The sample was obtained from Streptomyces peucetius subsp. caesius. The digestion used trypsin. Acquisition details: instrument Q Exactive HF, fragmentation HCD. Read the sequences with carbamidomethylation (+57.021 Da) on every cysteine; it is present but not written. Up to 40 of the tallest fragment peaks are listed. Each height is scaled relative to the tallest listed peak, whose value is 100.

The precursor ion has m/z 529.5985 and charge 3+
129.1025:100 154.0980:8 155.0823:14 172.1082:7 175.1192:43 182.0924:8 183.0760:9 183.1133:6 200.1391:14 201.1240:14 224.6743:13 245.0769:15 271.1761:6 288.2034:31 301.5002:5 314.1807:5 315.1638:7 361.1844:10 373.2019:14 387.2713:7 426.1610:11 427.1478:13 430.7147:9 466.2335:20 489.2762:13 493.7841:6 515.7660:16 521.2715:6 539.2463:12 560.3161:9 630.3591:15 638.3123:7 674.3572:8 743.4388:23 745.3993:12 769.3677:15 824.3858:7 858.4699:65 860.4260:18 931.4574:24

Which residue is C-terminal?
Residue: arginine (R).

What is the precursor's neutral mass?
1585.774 Da; that is (m/z − 1.00728) times 3.

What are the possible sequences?
QAEDIVADANAKADR (99%)

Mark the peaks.
172.1082  a(2)
175.1192  y(1)
182.0924  b(2)-H2O
183.0760  b(2)-NH3
245.0769  internal ED
271.1761  internal AKA
314.1807  internal NAK
361.1844  y(3)
373.2019  y(7)++
426.1610  b(4)-H2O
427.1478  b(4)-NH3
430.7147  y(8)++
466.2335  y(9)++
489.2762  y(4)
515.7660  y(10)++
539.2463  b(5)-H2O
560.3161  y(5)
638.3123  b(6)-H2O
674.3572  y(6)
745.3993  y(7)
824.3858  b(8)-H2O
860.4260  y(8)
931.4574  y(9)
Probable co-eluting peptide: AKDLNEVIR (2+), giving b(2) 200.1391, y(2) 288.2034, b(3) 315.1638, y(3) 387.2713, y(5) 630.3591, y(6) 743.4388, y(7) 858.4699